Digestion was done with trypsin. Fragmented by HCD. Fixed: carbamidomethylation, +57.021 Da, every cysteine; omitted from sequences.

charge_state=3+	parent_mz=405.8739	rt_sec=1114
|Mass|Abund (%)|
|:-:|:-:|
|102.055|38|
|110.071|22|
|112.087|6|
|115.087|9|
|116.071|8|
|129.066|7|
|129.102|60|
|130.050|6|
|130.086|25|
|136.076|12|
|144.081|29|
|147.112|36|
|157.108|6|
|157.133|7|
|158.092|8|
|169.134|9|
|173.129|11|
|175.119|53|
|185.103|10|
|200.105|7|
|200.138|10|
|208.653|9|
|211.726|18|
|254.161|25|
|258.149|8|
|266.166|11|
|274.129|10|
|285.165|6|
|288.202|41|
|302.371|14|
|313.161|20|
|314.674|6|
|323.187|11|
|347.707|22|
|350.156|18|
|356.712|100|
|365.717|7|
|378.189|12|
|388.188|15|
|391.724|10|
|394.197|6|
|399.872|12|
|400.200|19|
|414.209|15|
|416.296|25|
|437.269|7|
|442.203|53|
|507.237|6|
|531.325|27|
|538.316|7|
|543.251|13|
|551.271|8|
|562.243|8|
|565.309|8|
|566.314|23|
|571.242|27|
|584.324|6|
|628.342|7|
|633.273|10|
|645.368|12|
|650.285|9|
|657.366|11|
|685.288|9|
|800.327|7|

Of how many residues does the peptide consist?
It contains 9 residues.

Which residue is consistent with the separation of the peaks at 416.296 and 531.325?
A gap of 115.029 fits aspartate (D), residue mass 115.027.

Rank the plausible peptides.
[Formyl]-RQEENDKLR, probability 85%

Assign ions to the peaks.
102.055 → imm(E)
112.087 → imm(R-NH3)
157.108 → a1
158.092 → y1-NH3
175.119 → y1
185.103 → b1
200.138 → y3-NH3++
208.653 → y3++
266.166 → y4++
285.165 → a2
288.202 → y2
313.161 → b2
314.674 → y5-NH3++
323.187 → y5++
399.872 → precursor-H2O+++
400.200 → precursor-NH3+++
414.209 → a3
416.296 → y3
442.203 → b3
531.325 → y4
543.251 → a4
571.242 → b4
628.342 → y5-NH3
645.368 → y5
685.288 → b5

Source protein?
Spectrin alpha chain, non-erythrocytic 1 (Sptan1, P16546, Mus musculus), residues 2199 to 2207; the same sequence is also encoded elsewhere (other genes: 4).

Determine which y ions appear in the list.
y1, y2, y3, y4 and y5.

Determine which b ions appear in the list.
b1, b2, b3, b4 and b5.